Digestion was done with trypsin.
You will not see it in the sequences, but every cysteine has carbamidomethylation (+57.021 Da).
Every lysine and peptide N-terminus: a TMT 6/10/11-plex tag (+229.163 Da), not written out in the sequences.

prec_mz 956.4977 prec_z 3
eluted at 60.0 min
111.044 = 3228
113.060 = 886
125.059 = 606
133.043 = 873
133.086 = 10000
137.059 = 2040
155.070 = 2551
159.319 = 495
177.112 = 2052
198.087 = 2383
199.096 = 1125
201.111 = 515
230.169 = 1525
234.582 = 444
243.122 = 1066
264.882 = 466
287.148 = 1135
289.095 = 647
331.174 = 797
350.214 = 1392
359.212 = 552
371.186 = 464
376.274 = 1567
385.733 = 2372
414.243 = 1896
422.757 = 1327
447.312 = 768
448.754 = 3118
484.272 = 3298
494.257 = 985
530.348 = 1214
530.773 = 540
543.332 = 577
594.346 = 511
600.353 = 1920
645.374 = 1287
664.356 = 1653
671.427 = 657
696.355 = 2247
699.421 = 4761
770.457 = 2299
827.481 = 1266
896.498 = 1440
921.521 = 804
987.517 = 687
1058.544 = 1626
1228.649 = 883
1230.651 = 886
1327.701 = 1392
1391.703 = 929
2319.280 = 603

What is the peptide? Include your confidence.
ELAGVAGCAVAIAPPEM(+15.99)YIDM(+15.99)AK
Probability correct: 0.99

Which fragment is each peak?
133.043 (immonium C(cam)) | 230.169 (whole tag) | 289.095 (internal AGC) | 359.212 (b1+) | 376.274 (y1+) | 447.312 (y2+) | 530.348 (y3-CH4SO+) | 543.332 (b3+) | 594.346 (y3+) | 600.353 (b4+) | 645.374 (y4-CH4SO+) | 671.427 (a5+) | 699.421 (b5+) | 770.457 (b6+) | 827.481 (b7+) | 921.521 (y6-CH4SO+) | 987.517 (b8+) | 1058.544 (b9+) | 1228.649 (b11+) | 1391.703 (y10-CH4SO+)